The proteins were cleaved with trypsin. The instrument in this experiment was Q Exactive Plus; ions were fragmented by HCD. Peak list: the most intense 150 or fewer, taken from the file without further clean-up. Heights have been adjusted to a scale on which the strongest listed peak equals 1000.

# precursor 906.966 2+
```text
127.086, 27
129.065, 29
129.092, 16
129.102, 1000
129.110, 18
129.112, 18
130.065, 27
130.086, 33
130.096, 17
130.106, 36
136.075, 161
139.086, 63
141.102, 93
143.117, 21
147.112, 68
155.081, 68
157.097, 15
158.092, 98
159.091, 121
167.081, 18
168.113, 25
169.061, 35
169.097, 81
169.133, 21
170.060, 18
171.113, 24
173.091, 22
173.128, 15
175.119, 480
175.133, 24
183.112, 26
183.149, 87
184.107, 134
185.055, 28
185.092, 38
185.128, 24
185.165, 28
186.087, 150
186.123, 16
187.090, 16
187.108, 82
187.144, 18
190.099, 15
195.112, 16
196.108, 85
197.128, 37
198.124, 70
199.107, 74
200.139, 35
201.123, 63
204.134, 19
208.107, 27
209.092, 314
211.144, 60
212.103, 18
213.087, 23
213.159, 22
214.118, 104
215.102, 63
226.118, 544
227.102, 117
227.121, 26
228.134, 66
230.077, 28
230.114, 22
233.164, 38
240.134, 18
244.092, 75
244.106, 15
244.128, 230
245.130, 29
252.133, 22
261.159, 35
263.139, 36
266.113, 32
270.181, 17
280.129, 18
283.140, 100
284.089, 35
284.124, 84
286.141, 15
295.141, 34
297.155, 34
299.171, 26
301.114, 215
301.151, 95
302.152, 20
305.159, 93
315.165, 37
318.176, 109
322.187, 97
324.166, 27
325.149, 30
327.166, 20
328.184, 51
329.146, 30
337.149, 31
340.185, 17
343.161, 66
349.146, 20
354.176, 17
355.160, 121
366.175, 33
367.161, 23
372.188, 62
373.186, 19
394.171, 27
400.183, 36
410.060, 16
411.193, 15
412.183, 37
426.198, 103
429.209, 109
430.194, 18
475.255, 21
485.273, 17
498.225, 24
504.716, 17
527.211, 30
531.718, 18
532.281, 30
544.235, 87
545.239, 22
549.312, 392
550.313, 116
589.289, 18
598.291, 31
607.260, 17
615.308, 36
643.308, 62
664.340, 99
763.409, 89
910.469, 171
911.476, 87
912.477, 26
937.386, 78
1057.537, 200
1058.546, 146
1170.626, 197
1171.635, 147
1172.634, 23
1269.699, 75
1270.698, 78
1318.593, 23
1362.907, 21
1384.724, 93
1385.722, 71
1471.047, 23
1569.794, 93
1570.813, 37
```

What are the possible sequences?
DKGQDVLFFVDNIFR
How sure: 99%

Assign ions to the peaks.
y1 at 175.12; y2 at 322.19; y4 at 549.31; y5 at 664.34; y6 at 763.41; y7 at 910.47; y8 at 1057.54; y9 at 1170.63; y10 at 1269.70; y11 at 1384.72; y13 at 1569.79; b2 at 244.13; b3 at 301.15; b4 at 429.21; b5 at 544.24; b6 at 643.31; y1-NH3 at 158.09; y2-NH3 at 305.16; y4-NH3 at 532.28; b2-H2O at 226.12; b2-NH3 at 227.10; b3-H2O at 283.14; b3-NH3 at 284.12; b4-H2O at 411.19; b4-NH3 at 412.18; b5-NH3 at 527.21; a6 at 615.31; internal-VL-CO at 185.17; internal-GQ at 186.09; internal-KG at 186.12; internal-DV-CO at 187.11; internal-NI-CO at 200.14; internal-VL at 213.16; internal-DV at 215.10; internal-NI at 228.13; internal-DN at 230.08; internal-LF-CO at 233.16; internal-QD at 244.09; internal-LF at 261.16; internal-FF at 295.14; internal-GQD at 301.11; internal-DVL at 328.18; internal-VDN at 329.15; internal-QDV at 343.16; internal-GQDV at 400.18; internal-DVLF at 475.26; immonium R at 129.11; internal-GQ iso1 at 187.09; b2-H2O iso1 at 227.12; b2 iso1 at 245.13; b3 iso1 at 302.15; b5 iso1 at 545.24; y4 iso1 at 550.31; y7 iso1 at 911.48; y7 iso2 at 912.48; y8 iso1 at 1058.55; y9 iso1 at 1171.64; y9 iso2 at 1172.63; y10 iso1 at 1270.70; y11 iso1 at 1385.72

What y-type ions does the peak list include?
y1, y2, y4, y5, y6, y7, y8, y9, y10, y11 and y13.

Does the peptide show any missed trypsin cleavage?
Yes, 1: after K2.

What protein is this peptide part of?
ATP synthase subunit beta (atpD, A0A9W6GXF4, Methylocystis echinoides), residues 246 to 260.